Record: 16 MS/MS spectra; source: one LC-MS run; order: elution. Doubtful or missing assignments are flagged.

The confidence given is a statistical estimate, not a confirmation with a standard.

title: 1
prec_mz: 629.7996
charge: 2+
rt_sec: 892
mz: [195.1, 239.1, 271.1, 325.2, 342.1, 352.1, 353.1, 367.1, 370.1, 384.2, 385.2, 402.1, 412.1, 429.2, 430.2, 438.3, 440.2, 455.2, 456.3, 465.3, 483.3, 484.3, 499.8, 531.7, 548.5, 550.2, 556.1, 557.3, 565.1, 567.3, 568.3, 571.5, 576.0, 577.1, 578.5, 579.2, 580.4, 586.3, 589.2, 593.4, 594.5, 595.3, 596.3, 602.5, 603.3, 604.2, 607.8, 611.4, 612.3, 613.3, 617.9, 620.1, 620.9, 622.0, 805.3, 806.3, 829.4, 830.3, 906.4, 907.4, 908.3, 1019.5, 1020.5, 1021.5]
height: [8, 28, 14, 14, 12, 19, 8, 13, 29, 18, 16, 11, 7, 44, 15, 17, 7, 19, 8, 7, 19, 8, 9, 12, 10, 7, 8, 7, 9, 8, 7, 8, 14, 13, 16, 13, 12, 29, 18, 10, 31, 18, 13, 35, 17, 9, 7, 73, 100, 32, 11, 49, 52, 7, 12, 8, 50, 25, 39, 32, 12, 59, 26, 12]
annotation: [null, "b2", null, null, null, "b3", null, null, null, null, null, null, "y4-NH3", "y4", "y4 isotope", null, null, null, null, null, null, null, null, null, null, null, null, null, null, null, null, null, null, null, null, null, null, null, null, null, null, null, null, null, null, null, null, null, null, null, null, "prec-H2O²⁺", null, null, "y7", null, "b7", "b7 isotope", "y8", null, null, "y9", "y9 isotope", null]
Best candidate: THLTTC[+57.0215]DPNAK via the M+1 peak (confidence 0.99)
Calculated mass: 1256.5819 Da

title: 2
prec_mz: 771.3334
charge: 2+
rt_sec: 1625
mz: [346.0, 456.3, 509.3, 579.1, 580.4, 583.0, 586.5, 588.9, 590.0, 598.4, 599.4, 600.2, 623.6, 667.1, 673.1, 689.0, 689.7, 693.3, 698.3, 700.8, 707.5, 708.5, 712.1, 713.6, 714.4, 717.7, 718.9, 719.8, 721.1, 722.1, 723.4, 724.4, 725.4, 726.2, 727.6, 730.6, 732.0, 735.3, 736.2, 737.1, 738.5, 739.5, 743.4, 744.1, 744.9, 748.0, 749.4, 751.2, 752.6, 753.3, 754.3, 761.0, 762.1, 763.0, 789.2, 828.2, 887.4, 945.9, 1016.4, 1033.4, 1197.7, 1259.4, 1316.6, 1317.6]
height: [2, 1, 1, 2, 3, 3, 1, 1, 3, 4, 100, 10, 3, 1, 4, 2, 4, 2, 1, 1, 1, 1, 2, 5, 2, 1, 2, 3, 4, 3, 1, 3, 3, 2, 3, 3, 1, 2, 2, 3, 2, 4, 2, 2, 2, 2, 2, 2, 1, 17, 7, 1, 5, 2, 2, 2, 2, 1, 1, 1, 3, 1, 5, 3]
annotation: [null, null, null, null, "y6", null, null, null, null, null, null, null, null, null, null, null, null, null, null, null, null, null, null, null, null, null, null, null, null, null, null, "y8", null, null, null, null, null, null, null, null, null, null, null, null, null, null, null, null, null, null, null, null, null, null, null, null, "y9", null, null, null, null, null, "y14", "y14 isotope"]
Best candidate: PQGGGEEYGSAGYGGR (confidence 0.90)
Calculated mass: 1540.6542 Da

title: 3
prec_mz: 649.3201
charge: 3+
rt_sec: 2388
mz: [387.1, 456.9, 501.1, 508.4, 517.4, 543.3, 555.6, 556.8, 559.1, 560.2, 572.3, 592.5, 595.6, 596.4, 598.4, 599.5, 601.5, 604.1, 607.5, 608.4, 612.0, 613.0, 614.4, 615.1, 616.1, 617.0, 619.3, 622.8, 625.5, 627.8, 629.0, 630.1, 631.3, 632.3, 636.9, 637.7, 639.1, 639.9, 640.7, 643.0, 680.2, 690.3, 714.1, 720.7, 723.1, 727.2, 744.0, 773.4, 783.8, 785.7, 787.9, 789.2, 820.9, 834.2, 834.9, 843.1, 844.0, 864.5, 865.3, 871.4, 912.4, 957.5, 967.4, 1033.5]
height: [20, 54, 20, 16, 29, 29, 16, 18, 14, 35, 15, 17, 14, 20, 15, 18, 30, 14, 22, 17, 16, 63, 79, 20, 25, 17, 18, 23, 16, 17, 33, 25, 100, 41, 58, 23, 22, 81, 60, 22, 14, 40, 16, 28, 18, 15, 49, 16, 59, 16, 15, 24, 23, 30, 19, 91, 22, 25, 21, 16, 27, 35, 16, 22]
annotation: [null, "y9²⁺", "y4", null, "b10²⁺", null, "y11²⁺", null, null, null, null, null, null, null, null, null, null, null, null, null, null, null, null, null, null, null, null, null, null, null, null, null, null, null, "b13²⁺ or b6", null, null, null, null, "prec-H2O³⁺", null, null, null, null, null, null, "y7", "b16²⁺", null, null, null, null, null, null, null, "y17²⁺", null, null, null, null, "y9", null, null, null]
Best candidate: IFAAHPPTPTPAATATEDH via the M+1 peak (confidence 0.99)
Calculated mass: 1943.9377 Da

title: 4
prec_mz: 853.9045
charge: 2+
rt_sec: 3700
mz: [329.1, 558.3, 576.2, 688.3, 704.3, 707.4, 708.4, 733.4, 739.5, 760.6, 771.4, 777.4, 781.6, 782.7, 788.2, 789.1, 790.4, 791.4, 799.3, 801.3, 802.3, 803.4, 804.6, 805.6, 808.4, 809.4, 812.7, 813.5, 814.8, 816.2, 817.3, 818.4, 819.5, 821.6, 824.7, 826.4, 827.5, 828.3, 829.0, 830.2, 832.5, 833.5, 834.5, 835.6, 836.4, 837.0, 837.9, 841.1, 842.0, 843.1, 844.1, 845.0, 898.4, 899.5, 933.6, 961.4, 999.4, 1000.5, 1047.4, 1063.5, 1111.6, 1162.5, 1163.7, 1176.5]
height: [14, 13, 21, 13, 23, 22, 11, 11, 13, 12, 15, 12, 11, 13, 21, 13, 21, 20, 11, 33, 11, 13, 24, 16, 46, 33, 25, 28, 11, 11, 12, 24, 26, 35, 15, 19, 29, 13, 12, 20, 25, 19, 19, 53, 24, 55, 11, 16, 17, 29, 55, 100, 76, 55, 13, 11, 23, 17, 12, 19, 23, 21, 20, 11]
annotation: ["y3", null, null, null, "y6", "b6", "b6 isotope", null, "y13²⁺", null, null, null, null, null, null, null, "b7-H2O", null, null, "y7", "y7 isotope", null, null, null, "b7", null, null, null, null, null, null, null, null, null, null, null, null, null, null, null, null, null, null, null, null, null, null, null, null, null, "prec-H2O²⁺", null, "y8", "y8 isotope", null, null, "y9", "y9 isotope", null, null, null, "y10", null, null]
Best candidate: MPPFAYTPPPYDGPR via the M+1 peak (confidence 0.99)
Calculated mass: 1704.7970 Da

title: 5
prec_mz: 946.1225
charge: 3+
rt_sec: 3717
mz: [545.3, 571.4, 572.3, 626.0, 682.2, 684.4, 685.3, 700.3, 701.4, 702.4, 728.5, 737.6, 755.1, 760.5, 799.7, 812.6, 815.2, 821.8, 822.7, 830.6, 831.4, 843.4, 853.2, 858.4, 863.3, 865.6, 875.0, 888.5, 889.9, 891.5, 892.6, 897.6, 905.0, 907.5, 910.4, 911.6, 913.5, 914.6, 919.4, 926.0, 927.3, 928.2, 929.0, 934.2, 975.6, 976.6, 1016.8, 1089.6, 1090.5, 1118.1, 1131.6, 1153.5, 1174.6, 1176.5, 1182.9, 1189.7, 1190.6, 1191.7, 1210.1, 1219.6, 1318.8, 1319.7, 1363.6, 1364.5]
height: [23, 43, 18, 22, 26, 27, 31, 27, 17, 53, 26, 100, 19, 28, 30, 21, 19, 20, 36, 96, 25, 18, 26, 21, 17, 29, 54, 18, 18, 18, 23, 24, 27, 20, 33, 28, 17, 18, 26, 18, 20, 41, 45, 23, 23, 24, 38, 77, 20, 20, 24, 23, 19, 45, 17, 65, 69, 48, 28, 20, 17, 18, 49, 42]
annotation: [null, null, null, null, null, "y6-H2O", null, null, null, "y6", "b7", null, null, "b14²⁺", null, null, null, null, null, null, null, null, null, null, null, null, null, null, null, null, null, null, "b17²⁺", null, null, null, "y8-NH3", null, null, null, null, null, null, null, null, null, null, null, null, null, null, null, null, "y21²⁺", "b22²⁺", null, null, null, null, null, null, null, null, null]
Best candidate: AGDKLDQLDIYDGDTSTPVEETVEPK via the M+1 peak (confidence 0.70); else TTDVKEAAISTEEKGGEDQLTVEEEK (confidence 0.05)
More than one sequence is compatible with the scan.

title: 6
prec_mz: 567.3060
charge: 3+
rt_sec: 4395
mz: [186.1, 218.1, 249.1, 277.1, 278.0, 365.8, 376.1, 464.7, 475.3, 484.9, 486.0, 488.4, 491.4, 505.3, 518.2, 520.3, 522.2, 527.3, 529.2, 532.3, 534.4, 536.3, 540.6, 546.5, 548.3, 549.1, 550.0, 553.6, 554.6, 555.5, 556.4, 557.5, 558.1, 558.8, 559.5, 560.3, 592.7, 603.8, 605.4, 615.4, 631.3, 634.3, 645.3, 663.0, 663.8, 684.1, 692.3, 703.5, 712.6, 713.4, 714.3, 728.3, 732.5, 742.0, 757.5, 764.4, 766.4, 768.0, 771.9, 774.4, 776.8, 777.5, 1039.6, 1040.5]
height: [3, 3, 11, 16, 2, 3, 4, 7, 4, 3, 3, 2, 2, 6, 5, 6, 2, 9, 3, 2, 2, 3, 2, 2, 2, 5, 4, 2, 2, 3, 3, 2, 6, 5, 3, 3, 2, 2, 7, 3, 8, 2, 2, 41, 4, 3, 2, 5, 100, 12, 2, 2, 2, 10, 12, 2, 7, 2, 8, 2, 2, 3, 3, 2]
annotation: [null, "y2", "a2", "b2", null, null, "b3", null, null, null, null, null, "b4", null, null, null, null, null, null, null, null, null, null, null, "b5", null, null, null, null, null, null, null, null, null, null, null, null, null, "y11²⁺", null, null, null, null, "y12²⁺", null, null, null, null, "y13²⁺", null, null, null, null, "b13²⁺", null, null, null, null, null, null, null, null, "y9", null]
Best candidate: FEVN[+0.9840]GIPHLVFLDAK (confidence 0.99)
Calculated mass: 1698.8981 Da

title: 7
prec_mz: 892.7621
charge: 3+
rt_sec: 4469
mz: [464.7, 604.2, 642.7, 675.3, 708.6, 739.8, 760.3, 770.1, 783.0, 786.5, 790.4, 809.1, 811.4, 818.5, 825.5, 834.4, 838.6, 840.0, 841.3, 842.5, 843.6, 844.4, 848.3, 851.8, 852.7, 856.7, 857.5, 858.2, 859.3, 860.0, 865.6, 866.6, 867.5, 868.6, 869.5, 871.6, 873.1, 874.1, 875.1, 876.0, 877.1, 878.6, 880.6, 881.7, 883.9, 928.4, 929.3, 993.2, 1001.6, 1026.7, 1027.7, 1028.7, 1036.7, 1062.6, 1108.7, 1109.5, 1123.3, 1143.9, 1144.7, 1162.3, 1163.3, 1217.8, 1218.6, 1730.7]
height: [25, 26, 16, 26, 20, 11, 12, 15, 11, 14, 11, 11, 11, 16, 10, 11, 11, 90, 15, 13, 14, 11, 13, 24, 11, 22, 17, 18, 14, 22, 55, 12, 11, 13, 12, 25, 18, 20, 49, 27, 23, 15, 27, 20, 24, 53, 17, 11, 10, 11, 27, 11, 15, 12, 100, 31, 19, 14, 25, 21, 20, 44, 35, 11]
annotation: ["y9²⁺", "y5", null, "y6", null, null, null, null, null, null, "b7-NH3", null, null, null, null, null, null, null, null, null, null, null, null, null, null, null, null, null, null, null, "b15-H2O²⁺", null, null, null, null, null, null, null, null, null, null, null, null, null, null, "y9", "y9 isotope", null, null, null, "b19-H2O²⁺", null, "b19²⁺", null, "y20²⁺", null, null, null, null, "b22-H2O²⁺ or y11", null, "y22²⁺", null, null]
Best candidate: QIFAPYSPHLFPDSFPGVAPGDC[+57.0215]R via the M+1 peak (confidence 0.90)
Calculated mass: 2674.2638 Da

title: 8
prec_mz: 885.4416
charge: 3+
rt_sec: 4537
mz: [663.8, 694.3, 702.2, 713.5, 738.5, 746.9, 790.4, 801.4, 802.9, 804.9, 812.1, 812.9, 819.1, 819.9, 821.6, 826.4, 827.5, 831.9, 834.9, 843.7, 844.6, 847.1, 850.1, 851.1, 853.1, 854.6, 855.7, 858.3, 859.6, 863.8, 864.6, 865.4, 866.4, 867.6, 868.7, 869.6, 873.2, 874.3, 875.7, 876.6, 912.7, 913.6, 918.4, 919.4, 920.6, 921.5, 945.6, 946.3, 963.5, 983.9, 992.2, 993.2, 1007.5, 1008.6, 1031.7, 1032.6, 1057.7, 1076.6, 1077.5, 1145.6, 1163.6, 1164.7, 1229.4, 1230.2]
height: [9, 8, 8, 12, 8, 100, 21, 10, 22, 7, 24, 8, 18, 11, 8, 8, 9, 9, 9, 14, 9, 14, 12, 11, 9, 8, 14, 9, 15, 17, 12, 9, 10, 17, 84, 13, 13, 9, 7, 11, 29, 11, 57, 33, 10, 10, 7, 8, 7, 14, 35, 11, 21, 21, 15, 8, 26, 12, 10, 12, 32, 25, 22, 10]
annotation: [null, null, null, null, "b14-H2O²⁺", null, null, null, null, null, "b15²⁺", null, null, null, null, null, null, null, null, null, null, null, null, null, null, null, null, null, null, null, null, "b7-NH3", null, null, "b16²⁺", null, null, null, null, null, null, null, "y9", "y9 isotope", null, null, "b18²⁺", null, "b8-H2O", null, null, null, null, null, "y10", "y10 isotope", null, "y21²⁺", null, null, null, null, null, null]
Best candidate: LC[+57.0215]LDQHDVVGGLVSEIPGC[+57.0215]ISSAAR via the M+1 peak (confidence 0.50)

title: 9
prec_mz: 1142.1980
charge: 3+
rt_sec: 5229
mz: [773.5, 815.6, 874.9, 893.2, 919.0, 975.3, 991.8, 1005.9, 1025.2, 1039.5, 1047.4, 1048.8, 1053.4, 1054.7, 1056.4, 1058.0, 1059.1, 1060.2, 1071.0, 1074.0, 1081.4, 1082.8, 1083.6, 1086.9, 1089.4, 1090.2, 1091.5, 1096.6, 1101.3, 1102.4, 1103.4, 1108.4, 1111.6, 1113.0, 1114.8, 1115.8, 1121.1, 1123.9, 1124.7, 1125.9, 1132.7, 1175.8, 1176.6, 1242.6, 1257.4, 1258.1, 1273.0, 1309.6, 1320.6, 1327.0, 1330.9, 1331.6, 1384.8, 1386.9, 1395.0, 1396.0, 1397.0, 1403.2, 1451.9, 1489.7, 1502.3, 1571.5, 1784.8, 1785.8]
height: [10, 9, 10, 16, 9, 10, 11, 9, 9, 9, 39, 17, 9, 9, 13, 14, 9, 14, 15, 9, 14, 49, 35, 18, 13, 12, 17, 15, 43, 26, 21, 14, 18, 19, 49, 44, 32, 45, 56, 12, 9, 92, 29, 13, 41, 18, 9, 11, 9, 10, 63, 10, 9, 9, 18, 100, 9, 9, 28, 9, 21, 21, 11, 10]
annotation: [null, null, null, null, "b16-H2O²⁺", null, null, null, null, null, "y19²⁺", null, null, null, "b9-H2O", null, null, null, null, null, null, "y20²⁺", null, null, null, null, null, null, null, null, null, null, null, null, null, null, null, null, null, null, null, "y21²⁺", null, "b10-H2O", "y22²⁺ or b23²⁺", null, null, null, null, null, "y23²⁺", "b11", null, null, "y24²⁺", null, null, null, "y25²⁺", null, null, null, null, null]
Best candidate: AYDATIEFYWAPLLAESNADDGVEHQLNDR via the M+1 peak (confidence 0.90)
Calculated mass: 3422.5691 Da

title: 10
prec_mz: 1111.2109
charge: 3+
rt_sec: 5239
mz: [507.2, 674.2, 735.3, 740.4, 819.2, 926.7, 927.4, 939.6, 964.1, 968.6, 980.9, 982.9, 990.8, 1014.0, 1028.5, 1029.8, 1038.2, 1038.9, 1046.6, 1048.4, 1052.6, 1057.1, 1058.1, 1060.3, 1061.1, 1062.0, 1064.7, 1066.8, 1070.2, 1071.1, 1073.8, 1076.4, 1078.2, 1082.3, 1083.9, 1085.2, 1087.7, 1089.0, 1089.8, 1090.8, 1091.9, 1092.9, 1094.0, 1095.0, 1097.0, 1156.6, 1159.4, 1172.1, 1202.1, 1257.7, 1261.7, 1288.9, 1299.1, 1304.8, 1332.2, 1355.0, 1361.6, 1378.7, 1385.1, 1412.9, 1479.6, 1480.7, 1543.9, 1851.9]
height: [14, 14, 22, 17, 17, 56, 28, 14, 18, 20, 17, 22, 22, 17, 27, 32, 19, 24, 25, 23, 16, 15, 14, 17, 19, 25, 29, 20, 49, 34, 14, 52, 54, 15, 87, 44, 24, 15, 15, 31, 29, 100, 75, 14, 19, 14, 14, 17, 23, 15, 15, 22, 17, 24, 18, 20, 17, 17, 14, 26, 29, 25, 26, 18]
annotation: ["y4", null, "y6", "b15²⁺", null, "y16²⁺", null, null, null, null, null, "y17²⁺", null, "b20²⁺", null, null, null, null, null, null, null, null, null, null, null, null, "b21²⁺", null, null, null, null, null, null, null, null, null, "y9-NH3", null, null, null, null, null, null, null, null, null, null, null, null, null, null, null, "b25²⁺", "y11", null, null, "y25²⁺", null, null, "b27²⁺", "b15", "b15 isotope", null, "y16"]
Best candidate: LDGHVSSAAEAQAELPDSTFTVQQLIDNFAR via the M+1 peak (confidence 0.85)
Calculated mass: 3329.6164 Da

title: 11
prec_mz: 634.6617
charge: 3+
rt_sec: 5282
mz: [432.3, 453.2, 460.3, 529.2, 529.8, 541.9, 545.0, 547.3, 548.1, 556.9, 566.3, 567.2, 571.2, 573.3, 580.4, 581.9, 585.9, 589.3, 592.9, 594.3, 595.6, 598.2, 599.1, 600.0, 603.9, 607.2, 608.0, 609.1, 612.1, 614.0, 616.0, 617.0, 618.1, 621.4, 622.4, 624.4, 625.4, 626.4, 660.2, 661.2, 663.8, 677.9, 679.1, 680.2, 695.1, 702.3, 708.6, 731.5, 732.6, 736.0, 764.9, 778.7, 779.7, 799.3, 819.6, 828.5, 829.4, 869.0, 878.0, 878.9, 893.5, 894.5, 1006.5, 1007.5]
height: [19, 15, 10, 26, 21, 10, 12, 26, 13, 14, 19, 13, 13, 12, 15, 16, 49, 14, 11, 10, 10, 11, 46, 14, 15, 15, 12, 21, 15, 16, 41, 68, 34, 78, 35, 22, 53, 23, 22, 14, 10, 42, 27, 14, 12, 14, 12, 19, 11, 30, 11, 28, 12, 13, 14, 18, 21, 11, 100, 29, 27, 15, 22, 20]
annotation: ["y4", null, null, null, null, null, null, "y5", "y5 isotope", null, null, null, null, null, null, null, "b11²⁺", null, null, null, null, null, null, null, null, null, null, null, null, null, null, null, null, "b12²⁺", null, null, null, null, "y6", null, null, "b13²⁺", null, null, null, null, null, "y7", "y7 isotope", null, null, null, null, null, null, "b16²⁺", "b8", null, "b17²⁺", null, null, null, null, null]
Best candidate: HDTDAFAAVELALDSVVK via the M+1 peak (confidence 0.98)
Calculated mass: 1899.9578 Da

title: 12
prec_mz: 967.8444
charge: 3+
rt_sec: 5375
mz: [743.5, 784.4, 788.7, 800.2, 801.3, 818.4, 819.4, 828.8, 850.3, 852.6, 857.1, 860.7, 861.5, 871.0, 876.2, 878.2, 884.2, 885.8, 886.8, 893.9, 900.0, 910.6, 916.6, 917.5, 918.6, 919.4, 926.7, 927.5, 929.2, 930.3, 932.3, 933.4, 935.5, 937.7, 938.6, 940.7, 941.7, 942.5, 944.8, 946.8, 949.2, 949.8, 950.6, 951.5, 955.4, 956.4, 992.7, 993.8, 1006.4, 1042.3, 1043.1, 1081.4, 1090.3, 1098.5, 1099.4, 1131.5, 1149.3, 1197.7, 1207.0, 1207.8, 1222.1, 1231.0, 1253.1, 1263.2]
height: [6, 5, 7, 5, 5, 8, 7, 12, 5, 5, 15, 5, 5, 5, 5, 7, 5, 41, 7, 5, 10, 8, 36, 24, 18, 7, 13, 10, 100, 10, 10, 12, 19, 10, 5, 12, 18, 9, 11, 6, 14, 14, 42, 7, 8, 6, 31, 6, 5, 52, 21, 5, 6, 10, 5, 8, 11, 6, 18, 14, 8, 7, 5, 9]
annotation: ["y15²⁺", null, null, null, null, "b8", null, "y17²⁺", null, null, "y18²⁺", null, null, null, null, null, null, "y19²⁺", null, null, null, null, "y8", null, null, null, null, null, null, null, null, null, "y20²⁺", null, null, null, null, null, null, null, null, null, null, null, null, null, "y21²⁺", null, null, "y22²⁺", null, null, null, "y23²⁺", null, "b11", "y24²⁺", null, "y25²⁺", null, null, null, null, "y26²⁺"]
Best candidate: GFNGLDTLVDVGGGIGATVGAITAHYPTVK via the M+1 peak (confidence 0.90)
Calculated mass: 2899.5080 Da

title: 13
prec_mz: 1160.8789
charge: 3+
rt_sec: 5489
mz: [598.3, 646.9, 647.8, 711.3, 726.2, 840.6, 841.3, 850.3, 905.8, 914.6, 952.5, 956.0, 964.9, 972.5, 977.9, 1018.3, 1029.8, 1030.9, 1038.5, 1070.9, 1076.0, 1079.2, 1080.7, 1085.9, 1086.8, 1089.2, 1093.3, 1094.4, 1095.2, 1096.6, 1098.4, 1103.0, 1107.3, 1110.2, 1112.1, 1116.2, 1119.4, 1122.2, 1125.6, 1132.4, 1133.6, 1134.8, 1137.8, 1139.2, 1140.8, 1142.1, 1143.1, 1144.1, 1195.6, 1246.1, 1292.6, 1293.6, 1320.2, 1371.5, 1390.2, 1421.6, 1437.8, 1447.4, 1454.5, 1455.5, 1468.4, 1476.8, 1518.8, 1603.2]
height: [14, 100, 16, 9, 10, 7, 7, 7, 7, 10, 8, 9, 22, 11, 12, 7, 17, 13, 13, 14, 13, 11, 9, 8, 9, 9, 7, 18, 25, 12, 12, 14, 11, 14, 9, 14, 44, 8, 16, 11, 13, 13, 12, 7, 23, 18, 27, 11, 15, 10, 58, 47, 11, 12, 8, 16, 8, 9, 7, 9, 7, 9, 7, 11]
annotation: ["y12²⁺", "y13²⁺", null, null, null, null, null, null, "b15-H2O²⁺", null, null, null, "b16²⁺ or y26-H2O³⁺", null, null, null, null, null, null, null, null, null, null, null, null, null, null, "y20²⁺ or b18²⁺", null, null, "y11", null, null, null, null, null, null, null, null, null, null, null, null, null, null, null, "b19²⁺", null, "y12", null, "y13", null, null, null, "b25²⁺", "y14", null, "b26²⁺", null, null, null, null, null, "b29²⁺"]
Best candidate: ETILLDGC[+57.0215]DFEHWLVVMEPPPGDGANPDVTR via the M+1 peak (confidence 0.90)
Calculated mass: 3478.6173 Da

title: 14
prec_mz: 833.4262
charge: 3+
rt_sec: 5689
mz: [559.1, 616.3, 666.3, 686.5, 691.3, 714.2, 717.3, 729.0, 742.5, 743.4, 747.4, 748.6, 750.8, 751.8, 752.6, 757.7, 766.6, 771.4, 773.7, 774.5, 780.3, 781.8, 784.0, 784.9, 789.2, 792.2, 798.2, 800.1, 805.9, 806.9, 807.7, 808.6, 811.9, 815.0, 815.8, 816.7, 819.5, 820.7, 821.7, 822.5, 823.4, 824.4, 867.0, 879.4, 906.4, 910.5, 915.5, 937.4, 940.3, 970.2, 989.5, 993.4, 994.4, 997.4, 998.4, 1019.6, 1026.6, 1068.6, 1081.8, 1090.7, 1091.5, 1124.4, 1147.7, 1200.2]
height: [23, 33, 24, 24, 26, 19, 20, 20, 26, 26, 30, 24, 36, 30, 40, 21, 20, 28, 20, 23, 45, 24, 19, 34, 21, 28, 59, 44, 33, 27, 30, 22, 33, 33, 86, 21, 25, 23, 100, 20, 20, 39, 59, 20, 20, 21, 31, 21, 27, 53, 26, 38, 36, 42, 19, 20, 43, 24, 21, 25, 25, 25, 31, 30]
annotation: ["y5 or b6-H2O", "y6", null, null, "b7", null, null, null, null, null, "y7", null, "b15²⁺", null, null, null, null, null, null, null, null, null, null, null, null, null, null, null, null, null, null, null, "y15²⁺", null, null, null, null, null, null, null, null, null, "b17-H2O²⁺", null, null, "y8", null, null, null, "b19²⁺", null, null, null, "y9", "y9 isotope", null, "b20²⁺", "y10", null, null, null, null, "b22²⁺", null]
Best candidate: IFSGTANPSLAQEIASYMGLELGK via the M+1 peak (confidence 0.90)
Calculated mass: 2496.2570 Da

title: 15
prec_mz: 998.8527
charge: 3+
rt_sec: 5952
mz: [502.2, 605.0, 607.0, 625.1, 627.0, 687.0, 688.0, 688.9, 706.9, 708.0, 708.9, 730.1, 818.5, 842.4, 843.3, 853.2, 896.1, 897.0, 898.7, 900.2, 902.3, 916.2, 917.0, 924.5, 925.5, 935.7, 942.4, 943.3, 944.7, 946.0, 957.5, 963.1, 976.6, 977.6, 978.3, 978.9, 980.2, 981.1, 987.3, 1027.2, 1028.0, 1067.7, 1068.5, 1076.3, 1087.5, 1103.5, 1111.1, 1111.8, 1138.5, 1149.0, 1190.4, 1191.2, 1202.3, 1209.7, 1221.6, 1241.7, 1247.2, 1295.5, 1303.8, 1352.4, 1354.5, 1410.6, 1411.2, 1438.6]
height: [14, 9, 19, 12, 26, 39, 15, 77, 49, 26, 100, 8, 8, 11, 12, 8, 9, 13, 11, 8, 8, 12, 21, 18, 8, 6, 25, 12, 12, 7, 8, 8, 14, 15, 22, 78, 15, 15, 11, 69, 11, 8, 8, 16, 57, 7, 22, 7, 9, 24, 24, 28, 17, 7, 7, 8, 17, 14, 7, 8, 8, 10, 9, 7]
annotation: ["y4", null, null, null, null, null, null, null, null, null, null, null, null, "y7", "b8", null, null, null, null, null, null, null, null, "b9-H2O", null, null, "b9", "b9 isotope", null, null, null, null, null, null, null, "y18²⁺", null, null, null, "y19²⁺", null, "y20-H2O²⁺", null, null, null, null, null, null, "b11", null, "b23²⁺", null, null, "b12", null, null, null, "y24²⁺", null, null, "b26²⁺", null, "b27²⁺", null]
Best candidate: C[+57.0215]SGTPQVLVPVAN[+0.9840]GSEEIEALNLIDVLR (confidence 0.70)

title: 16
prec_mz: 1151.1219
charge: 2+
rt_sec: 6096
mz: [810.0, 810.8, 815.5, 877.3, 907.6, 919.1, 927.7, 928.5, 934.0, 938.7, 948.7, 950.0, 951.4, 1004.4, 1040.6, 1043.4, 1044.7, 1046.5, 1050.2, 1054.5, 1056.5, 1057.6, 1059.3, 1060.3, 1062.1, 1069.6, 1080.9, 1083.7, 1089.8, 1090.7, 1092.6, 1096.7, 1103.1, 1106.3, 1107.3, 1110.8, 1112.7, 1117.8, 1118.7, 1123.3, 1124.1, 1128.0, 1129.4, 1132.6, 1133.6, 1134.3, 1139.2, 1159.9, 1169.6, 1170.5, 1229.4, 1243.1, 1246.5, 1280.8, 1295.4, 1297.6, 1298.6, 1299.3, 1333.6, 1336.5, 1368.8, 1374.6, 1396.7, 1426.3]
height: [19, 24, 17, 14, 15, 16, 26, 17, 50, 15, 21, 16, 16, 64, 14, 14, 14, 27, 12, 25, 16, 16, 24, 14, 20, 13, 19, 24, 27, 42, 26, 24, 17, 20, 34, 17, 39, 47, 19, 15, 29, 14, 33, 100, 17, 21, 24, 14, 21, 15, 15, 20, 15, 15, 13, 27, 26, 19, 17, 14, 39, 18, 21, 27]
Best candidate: no peptide assigned

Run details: Peptides were produced with trypsin as the protease. For these spectra the fragmentation method was CID. Fragment m/z values are accurate only to about 0.5.